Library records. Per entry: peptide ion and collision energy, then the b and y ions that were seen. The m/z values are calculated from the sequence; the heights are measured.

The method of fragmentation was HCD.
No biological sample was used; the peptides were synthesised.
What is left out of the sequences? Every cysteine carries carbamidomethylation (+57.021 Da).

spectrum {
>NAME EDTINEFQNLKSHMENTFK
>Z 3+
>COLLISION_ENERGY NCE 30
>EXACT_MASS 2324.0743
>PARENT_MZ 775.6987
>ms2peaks
• 147.113 — 12 (y1);
• 245.077 — 26 (b2);
• 294.181 — 13 (y2);
• 346.124 — 30 (b3);
• 453.711 — 2 (y7²⁺);
• 459.209 — 2 (b4);
• 497.227 — 2 (y8²⁺);
• 509.272 — 10 (y4);
• 561.274 — 6 (y9²⁺);
• 617.816 — 2 (y10²⁺);
• 638.314 — 11 (y5);
• 666.825 — 1 (b11²⁺);
• 674.838 — 10 (y11²⁺);
• 738.867 — 11 (y12²⁺);
• 769.355 — 12 (y6);
• 812.401 — 42 (y13²⁺);
• 844.391 — 2 (b14²⁺);
• 876.922 — 32 (y14²⁺);
• 906.414 — 10 (y7);
• 933.944 — 100 (y15²⁺);
• 990.486 — 22 (y16²⁺);
• 993.446 — 33 (y8);
• 1041.010 — 16 (y17²⁺);
• 1098.523 — 5 (y18²⁺);
• 1121.541 — 16 (y9);
• 1234.625 — 6 (y10);
• 1348.668 — 7 (y11)
}

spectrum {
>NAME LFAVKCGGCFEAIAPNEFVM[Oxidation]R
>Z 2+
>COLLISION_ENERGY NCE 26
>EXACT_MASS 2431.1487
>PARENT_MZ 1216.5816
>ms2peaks
• 175.119 — 13 (y1);
• 261.160 — 14 (b2);
• 322.154 — 7 (y2);
• 332.197 — 54 (b3);
• 421.223 — 8 (y3);
• 431.265 — 30 (b4);
• 568.291 — 15 (y4);
• 719.391 — 23 (b6);
• 776.412 — 14 (b7);
• 908.429 — 92 (y7);
• 979.467 — 100 (y8);
• 993.464 — 10 (b9);
• 1001.453 — 34 (y17²⁺);
• 1050.987 — 26 (y18²⁺);
• 1086.505 — 23 (y19²⁺);
• 1092.551 — 23 (y9);
• 1140.533 — 7 (b10);
• 1163.588 — 40 (y10);
• 1269.575 — 14 (b11);
• 1292.630 — 10 (y11);
• 1340.613 — 18 (b12);
• 1439.699 — 13 (y12);
• 1453.697 — 59 (b13);
• 1524.734 — 54 (b14);
• 1656.751 — 6 (y14);
• 1713.772 — 15 (y15);
• 1873.803 — 23 (y16)
}

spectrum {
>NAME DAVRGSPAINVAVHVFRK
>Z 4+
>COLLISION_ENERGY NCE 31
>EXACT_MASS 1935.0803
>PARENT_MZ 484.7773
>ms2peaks
• 147.113 — 16 (y1);
• 187.071 — 10 (b2);
• 286.140 — 1 (b3);
• 293.651 — 9 (b6²⁺);
• 303.214 — 4 (y2);
• 342.177 — 22 (b7²⁺);
• 343.708 — 21 (y5²⁺);
• 377.696 — 10 (b8²⁺);
• 393.243 — 13 (y6²⁺);
• 394.908 — 3 (y10³⁺);
• 428.761 — 33 (y7²⁺);
• 442.241 — 2 (b4);
• 450.282 — 11 (y3);
• 450.938 — 20 (y12³⁺);
• 478.295 — 32 (y8²⁺);
• 479.949 — 1 (y13³⁺);
• 491.259 — 2 (b10²⁺);
• 535.317 — 100 (y9²⁺);
• 540.793 — 16 (b11²⁺);
• 549.351 — 16 (y4);
• 550.990 — 5 (y15³⁺);
• 584.013 — 20 (y16³⁺);
• 586.294 — 54 (b6);
• 591.859 — 49 (y10²⁺);
• 597.332 — 4 (b17³⁺);
• 607.692 — 3 (y17³⁺);
• 627.378 — 18 (y11²⁺);
• 675.904 — 10 (y12²⁺);
• 686.410 — 32 (y5);
• 754.384 — 97 (b8);
• 785.478 — 15 (y6);
• 856.515 — 23 (y7);
• 867.468 — 8 (b9);
• 955.584 — 3 (y8);
• 981.511 — 3 (b10);
• 1069.626 — 3 (y9)
}

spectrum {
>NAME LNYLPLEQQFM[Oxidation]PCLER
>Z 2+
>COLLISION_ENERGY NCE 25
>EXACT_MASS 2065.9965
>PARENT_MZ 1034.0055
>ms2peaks
• 175.119 — 5 (y1);
• 228.134 — 30 (b2);
• 304.162 — 5 (y2);
• 391.198 — 100 (b3);
• 417.246 — 3 (y3);
• 504.282 — 23 (b4);
• 577.276 — 1 (y4);
• 601.334 — 2 (b5);
• 674.329 — 47 (y5);
• 714.419 — 3 (b6);
• 782.368 — 79 (y12²⁺);
• 821.364 — 11 (y6);
• 838.910 — 17 (y13²⁺);
• 843.461 — 4 (b7);
• 920.442 — 3 (y14²⁺);
• 968.433 — 11 (y7);
• 971.520 — 2 (b8);
• 977.464 — 1 (y15²⁺);
• 1096.491 — 11 (y8);
• 1099.578 — 3 (b9);
• 1224.550 — 15 (y9);
• 1246.647 — 2 (b10);
• 1353.593 — 9 (y10);
• 1393.682 — 5 (b11);
• 1466.677 — 3 (y11);
• 1563.729 — 82 (y12);
• 1676.813 — 2 (y13)
}